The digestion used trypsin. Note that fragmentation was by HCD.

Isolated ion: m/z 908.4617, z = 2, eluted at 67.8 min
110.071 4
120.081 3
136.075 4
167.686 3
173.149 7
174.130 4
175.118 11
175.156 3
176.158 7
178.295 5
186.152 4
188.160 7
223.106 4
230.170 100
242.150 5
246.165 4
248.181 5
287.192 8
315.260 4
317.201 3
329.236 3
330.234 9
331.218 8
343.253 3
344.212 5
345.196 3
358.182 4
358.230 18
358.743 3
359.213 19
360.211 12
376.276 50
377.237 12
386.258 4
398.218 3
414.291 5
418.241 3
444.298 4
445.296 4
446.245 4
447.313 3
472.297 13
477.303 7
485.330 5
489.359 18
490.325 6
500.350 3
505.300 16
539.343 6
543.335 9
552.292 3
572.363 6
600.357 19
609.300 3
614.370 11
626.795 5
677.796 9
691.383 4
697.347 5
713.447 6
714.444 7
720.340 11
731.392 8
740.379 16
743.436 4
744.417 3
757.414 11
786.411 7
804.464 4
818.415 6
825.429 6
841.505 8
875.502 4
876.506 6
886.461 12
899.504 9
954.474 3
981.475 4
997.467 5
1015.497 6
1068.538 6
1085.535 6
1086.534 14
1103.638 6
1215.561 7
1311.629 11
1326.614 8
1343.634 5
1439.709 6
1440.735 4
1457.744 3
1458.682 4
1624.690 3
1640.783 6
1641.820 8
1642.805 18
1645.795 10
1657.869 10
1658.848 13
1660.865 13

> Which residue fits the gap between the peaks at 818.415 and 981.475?
Delta = 163.060; match: tyrosine (Y) (residue mass 163.063).

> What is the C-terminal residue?
Arginine, R.

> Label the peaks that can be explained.
120.08 Imm-F, 136.08 Imm-Y, 175.12 y1, 230.17 intact tag, 287.19 b1, 330.23 a2, 358.23 b2, 477.30 a3, 505.30 b3, 731.39 b5, 818.42 b6, 981.48 b7, 1068.54 b8, 1085.54 y9, 1311.63 y11, 1458.68 y12, 1641.82 b13

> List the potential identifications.
(tmt)-GAFPESYSPTVFER - 98%

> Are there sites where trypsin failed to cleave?
There are none.

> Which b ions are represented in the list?
b1, b2, b3, b5, b6, b7, b8 and b13.

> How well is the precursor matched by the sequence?
The calculated m/z equals 908.4594; accordingly, the error equals +2.6 ppm.

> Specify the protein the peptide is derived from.
Rho-related GTP-binding protein RhoD (Rhod, P97348, Mus musculus), residues 40 to 53.